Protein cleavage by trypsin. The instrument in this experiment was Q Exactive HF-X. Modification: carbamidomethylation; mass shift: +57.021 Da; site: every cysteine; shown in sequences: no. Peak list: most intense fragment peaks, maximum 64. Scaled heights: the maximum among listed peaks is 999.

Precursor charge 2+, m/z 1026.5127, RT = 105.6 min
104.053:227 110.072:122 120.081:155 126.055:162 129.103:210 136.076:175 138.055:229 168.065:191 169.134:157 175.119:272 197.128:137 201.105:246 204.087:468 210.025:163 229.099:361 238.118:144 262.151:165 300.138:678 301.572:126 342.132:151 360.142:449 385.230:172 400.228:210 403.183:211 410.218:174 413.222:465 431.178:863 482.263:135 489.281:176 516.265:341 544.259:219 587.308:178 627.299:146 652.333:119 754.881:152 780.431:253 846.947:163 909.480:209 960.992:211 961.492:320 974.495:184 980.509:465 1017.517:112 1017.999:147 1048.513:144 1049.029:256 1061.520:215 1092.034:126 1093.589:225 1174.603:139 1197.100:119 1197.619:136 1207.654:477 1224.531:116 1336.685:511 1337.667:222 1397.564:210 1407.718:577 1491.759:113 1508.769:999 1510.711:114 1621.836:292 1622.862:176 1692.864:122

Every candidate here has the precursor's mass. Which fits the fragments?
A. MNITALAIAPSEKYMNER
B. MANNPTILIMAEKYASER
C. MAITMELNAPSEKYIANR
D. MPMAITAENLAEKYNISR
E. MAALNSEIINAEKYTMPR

(D)

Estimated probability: 99%
Peak identities:
mz,ion
175.119,y(1)
262.151,y(2)
489.281,y(4)
652.333,y(5)
780.431,y(6)
909.480,y(7)
980.509,y(8)
1093.589,y(9)
1207.654,y(10)
1336.685,y(11)
1407.718,y(12)
1508.769,y(13)
754.881,y(13)^2
1621.836,y(14)
1692.864,y(15)
846.947,y(15)^2
960.992,y(17)^2
229.099,b(2)
360.142,b(3)
431.178,b(4)
544.259,b(5)
1491.759,y(13)-17
342.132,b(3)-18
627.299,b(6)-18
201.105,a(2)
403.183,a(4)
516.265,a(5)
1017.517,parent-18^2
1017.999,parent-17^2
300.138,internal-PMA
413.222,internal-PMAI
104.053,imm. M
136.076,imm. Y
961.492,y(17)^2 13C